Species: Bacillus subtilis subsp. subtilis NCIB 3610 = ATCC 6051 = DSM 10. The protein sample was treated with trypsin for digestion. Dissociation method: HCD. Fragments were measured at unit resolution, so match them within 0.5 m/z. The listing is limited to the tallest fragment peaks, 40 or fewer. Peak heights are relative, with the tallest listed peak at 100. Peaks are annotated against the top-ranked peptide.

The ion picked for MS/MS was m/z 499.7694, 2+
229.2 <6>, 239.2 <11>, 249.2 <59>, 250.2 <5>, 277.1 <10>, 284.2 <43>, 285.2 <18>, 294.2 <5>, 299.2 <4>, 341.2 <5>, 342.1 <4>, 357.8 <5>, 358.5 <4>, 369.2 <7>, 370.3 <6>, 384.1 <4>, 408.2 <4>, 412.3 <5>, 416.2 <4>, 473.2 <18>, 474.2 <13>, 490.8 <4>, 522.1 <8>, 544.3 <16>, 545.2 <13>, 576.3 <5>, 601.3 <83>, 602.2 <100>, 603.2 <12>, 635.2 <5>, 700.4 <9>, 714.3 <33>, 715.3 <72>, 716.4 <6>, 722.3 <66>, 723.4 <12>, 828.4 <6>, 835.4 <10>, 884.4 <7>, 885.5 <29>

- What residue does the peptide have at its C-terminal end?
  Lysine (K).

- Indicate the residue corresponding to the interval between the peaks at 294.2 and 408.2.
  gap=114.0; residue=asparagine (N); residue mass=114.0

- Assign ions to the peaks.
  y6 722.3 | a2 249.2 | y6 13C 723.4 | y7 835.4 | b2 277.1 | y4 522.1 | y5 635.2 | y2 294.2 | y3 408.2 | prec-H2O++ 490.8

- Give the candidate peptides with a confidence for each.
  YLSLNNFK
Probability: 0.99

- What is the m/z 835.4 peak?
  The identity of the m/z 835.4 peak is y7: the last 7 residues (LSLNNFK), charge 1+.

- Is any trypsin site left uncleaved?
  Missed sites: 0.

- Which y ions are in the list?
  y2, y3, y4, y5, y6 and y7.

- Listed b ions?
  b2.